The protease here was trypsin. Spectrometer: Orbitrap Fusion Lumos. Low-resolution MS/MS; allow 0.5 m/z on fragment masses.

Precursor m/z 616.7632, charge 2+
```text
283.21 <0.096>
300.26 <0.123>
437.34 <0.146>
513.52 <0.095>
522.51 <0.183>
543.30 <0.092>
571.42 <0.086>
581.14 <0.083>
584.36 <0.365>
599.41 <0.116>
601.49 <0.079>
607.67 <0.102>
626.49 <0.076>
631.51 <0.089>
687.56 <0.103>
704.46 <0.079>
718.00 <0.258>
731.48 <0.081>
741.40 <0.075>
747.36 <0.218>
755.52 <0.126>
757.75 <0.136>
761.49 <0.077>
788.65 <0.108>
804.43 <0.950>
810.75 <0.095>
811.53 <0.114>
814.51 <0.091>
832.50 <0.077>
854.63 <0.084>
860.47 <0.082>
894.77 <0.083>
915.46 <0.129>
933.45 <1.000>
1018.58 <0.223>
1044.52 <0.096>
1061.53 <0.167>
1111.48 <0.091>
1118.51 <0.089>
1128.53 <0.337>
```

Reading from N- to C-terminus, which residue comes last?
The residue is arginine (R).

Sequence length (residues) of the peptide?
It contains 10 residues.

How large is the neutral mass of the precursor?
1231.512 Da [(m/z − 1.00728) × 2].

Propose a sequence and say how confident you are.
NGQEGYFMMR [0.99]

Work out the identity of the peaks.
283.21 b3-NH3
300.26 b3
437.34 y3
584.36 y4
607.67 parent-H2O^2
747.36 y5
804.43 y6
915.46 y7-H2O
933.45 y7
1044.52 y8-NH3
1061.53 y8
1118.51 y9